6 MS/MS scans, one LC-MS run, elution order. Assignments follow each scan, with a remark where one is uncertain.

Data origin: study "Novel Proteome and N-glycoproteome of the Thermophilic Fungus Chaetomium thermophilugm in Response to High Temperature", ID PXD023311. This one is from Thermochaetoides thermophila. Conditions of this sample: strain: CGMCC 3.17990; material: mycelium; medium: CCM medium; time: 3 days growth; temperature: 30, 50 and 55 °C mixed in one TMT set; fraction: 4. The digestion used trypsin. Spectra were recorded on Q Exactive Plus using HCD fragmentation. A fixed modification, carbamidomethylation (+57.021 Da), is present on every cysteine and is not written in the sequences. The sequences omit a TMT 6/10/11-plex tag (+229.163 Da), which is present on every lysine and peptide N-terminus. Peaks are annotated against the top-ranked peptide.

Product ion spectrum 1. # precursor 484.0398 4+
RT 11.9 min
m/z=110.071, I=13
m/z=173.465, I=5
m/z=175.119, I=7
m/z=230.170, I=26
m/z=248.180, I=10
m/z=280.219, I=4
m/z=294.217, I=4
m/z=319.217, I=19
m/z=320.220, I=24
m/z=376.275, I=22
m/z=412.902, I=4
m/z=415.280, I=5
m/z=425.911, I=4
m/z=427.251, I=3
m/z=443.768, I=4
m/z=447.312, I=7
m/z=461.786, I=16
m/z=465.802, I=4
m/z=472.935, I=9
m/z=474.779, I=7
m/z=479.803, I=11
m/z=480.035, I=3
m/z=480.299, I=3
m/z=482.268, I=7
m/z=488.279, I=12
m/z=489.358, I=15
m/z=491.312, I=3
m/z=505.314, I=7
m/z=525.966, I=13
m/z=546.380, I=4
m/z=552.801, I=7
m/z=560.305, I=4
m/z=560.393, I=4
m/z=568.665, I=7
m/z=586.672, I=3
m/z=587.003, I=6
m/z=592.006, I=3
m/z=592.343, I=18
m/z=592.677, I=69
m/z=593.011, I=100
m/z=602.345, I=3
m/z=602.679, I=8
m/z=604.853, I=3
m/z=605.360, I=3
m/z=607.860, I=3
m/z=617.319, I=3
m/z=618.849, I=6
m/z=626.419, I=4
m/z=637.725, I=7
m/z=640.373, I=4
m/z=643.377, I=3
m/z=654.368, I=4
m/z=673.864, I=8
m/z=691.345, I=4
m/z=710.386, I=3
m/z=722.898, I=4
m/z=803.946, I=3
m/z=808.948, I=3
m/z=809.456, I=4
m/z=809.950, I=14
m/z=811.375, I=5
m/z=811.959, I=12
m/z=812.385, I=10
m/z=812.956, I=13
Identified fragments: none made
Proposed peptides: not identified

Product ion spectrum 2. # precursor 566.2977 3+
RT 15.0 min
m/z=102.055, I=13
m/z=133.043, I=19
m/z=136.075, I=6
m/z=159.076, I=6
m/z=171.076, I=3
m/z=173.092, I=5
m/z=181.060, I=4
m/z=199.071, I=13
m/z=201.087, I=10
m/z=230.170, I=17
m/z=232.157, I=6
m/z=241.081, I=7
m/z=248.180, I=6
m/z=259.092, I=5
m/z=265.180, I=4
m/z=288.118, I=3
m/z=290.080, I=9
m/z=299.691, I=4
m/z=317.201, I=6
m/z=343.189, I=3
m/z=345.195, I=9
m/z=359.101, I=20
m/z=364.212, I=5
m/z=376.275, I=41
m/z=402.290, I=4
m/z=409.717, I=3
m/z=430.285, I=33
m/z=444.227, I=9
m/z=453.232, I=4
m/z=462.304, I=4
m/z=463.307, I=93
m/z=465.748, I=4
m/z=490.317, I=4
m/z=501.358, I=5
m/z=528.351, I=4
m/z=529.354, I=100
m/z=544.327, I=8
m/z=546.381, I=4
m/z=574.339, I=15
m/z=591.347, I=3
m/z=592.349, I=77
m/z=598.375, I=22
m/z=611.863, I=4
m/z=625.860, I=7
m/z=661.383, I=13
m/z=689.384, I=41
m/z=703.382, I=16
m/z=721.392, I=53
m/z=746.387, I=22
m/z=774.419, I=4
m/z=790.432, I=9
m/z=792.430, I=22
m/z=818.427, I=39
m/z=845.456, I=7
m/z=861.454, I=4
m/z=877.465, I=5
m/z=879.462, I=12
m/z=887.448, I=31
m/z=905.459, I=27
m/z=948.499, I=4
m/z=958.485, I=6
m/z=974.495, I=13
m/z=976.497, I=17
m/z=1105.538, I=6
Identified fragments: [(102.055, "imm E"), (133.043, "imm C(cam)"), (159.076, "int SA"), (173.092, "int AE-CO"), (201.087, "int AE"), (230.170, "tag ion"), (232.157, "y2++"), (241.081, "int EE-H2O"), (259.092, "int EE"), (288.118, "int ESA"), (290.080, "int CE"), (317.201, "b1"), (376.275, "y1"), (402.290, "a2"), (430.285, "b2"), (463.307, "y2"), (501.358, "a3"), (529.354, "b3"), (574.339, "y3-H2O"), (592.349, "y3"), (689.384, "b4"), (703.382, "y4-H2O"), (721.392, "y4"), (774.419, "y5-H2O"), (790.432, "a5"), (792.430, "y5"), (818.427, "b5"), (861.454, "y6-H2O"), (877.465, "a6"), (879.462, "y6"), (887.448, "b6-H2O"), (905.459, "b6"), (948.499, "a7"), (958.485, "b7-H2O"), (976.497, "b7"), (1105.538, "b8")]
Proposed peptides:
- SIVCESAEESK (0.99)
Molecular formula: C65[13C]8H123N15[15N]2O26S
Order taken from the database: none

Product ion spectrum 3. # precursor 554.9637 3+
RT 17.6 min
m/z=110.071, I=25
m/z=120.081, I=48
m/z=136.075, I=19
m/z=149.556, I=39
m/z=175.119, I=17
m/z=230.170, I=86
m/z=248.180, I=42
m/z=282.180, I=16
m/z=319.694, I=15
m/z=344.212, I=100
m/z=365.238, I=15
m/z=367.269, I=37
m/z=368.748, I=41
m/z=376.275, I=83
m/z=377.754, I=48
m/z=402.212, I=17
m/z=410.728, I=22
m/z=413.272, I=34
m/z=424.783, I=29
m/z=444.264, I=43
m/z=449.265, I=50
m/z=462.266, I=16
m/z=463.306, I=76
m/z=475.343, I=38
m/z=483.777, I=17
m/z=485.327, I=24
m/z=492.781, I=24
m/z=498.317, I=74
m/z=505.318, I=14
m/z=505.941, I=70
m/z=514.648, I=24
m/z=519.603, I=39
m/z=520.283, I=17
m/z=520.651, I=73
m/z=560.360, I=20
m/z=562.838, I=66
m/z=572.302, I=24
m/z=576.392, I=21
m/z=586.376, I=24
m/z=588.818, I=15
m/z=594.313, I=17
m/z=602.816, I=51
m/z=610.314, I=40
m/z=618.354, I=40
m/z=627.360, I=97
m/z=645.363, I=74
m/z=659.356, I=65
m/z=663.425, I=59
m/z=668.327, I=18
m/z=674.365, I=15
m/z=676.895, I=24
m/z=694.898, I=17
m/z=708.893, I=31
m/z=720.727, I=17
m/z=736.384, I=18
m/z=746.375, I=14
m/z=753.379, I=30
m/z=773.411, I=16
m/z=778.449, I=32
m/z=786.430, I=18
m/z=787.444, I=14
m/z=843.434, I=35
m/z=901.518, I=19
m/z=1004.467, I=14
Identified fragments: [(120.081, "imm F"), (136.075, "imm Y"), (230.170, "tag ion"), (402.212, "b5-NH3++"), (410.728, "b5++"), (444.264, "b2"), (520.283, "y4"), (572.302, "b8++"), (610.314, "y10++"), (746.375, "y6"), (843.434, "y7")]
Proposed peptides:
- VN[+0.9840]GYRPPEPTRF (0.50)

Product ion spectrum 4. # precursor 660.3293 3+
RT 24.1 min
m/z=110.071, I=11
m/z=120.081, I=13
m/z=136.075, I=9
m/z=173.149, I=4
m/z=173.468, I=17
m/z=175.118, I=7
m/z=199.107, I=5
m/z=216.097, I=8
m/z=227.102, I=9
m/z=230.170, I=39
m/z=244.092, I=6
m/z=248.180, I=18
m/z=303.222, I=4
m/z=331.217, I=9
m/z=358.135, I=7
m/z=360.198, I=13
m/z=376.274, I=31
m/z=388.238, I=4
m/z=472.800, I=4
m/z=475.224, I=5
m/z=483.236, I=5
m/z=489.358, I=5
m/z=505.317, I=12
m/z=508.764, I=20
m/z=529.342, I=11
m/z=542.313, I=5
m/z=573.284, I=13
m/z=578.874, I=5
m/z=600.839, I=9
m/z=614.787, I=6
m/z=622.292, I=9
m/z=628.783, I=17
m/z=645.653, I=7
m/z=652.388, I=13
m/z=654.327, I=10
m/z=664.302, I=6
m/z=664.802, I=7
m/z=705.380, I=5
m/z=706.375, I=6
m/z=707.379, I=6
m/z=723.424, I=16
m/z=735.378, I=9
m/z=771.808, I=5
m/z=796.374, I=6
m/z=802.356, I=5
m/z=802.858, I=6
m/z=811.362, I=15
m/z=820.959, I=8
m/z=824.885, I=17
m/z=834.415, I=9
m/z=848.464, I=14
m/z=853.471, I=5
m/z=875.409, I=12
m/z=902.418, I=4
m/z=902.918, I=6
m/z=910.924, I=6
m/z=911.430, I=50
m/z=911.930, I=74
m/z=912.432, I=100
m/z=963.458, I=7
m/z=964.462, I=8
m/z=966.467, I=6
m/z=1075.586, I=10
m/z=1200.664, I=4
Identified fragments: none made
Proposed peptides: unassigned

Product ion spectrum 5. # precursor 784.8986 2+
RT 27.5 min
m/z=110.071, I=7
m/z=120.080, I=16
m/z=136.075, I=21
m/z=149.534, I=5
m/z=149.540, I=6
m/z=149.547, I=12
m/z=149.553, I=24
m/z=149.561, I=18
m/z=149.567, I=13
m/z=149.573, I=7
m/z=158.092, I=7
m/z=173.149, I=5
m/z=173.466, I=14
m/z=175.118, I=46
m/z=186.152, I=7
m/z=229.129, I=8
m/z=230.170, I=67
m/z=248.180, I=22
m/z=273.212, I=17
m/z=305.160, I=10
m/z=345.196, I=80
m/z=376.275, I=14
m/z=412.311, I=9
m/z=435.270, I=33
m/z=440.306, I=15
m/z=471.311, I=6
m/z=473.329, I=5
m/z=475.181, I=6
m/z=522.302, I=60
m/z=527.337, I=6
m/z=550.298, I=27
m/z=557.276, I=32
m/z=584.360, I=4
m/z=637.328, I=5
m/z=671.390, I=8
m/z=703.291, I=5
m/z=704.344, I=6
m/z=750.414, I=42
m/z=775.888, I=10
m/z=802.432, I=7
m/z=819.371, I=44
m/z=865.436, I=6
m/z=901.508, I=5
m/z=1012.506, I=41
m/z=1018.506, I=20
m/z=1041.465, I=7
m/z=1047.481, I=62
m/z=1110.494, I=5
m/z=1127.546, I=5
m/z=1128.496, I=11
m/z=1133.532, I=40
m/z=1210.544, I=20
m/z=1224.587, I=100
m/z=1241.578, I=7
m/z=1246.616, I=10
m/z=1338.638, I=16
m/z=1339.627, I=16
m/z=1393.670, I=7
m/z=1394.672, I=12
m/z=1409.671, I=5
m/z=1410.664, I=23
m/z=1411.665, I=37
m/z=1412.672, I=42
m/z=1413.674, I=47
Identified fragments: [(120.080, "imm F"), (136.075, "imm Y"), (158.092, "y1-NH3"), (175.118, "y1"), (229.129, "y2-NH3"), (230.170, "tag ion"), (345.196, "b1"), (475.181, "int PDFD"), (522.302, "y4"), (557.276, "b3"), (637.328, "y5"), (703.291, "int PDFDLD"), (704.344, "b4"), (750.414, "y6"), (775.888, "prec-H2O++"), (819.371, "b5"), (865.436, "y7"), (1012.506, "y8"), (1047.481, "b7"), (1210.544, "b8"), (1224.587, "y10"), (1394.672, "b10")]
Proposed peptides:
- DPDFDLDYIAR (0.90)
Molecular formula: C68[13C]4H106N15[15N]O23
Order taken from the database: P2-D3, I9-A10

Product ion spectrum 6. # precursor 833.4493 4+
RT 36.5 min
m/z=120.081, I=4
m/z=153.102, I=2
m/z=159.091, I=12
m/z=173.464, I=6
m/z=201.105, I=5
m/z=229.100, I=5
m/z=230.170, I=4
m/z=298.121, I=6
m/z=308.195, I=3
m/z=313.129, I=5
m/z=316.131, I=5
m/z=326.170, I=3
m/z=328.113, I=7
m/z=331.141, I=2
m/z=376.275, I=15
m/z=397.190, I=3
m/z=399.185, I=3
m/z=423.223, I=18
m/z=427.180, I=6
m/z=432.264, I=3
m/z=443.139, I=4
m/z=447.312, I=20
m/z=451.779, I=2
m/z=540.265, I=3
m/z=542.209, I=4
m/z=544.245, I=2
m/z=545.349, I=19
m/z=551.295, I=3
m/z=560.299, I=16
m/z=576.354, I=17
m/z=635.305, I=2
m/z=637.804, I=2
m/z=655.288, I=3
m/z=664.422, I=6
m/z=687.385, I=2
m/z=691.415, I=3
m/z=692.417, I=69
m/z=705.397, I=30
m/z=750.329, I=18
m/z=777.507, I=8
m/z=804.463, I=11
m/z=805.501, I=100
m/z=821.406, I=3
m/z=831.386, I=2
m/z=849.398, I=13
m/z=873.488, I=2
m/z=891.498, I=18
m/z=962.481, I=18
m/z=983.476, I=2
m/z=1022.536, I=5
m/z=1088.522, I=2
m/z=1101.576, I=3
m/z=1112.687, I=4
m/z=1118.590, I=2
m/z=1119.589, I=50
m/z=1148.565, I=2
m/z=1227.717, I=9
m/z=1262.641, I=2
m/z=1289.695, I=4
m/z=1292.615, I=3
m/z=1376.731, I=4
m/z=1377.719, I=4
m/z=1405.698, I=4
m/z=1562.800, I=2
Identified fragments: [(120.081, "imm F"), (159.091, "imm W"), (201.105, "int PM-CO"), (229.100, "int PM"), (230.170, "tag ion"), (298.121, "int PMS-H2O"), (308.195, "int IPP"), (313.129, "int WSG-H2O"), (316.131, "int PMS"), (326.170, "int PID"), (328.113, "int DPD"), (331.141, "int WSG"), (376.275, "y1"), (423.223, "int PPID"), (427.180, "int PDDV"), (432.264, "b2"), (443.139, "int DPDD"), (447.312, "y2"), (540.265, "int PDDVI"), (544.245, "int PMSVE"), (545.349, "b3"), (551.295, "y8-H2O++"), (560.299, "y8++"), (576.354, "y3"), (635.305, "int PPIDPD"), (664.422, "a4"), (687.385, "y4-H2O"), (692.417, "b4"), (705.397, "y4"), (777.507, "a5"), (804.463, "y5"), (805.501, "b5"), (873.488, "y6-H2O"), (891.498, "y6"), (1022.536, "y7"), (1101.576, "y8-H2O"), (1112.687, "b8"), (1119.589, "y8"), (1227.717, "b9"), (1262.641, "y21++"), (1289.695, "y10"), (1376.731, "y11"), (1562.800, "y12")]
Proposed peptides:
- TTLFIPPIDPDDVIWSGLPMSVEEAK as its M+2 isotope (0.99)
Molecular formula: C148[13C]8H244N30[15N]2O45S
Order taken from the database: T1-T2, P6-I8, P10-I14, G17-L18